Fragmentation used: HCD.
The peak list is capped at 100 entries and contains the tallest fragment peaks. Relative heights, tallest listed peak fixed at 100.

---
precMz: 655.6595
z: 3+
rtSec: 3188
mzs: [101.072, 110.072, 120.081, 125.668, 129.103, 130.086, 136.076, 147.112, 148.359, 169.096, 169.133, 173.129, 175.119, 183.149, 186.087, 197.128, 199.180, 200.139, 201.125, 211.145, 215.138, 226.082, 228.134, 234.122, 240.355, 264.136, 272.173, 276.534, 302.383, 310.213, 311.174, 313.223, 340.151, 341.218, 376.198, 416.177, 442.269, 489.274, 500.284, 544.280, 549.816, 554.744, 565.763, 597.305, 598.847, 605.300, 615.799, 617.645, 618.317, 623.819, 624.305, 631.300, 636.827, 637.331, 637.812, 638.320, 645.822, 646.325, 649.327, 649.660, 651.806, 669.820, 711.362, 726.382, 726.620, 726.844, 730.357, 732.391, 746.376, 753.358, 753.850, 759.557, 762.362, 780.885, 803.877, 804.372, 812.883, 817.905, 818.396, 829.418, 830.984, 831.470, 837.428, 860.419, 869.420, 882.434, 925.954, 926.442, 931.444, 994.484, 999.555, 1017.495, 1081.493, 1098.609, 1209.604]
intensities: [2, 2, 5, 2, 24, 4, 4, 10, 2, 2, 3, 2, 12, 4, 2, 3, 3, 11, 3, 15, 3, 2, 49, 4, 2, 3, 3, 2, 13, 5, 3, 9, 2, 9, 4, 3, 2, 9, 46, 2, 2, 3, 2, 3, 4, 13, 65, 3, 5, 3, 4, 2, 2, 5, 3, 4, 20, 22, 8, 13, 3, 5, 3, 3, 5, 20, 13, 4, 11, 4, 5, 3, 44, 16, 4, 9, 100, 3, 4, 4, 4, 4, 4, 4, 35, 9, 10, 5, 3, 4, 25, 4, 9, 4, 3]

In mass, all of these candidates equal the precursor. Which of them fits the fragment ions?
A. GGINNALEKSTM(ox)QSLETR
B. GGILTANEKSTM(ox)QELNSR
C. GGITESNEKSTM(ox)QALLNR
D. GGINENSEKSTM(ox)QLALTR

B fits best.

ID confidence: 99%
Marked peaks: 101.072 is imm Q; 175.119 is y1; 186.087 is internal AN; 197.128 is internal LT-H2O; 200.139 is a3; 215.138 is internal LT; 228.134 is b3; 313.223 is a4; 341.218 is b4; 376.198 is y3; 416.177 is internal TANE; 442.269 is b5; 489.274 is y4; 605.300 is y10++; 617.645 is y16+++; 618.317 is y5; 649.660 is p-H2O+++; 669.820 is y11++; 726.844 is y12++; 730.357 is y13-CH4SO++; 746.376 is y6; 753.358 is y13-H2O++; 753.850 is y13-NH3++; 762.362 is y13++; 780.885 is y14-CH4SO++; 803.877 is y14-H2O++; 804.372 is y14-NH3++; 812.883 is y14++; 829.418 is y7-CH4SO; 837.428 is y15-CH4SO++; 860.419 is y15-H2O++; 869.420 is y15++; 925.954 is y16++; 1017.495 is y9-CH4SO; 1081.493 is y9; 1209.604 is y10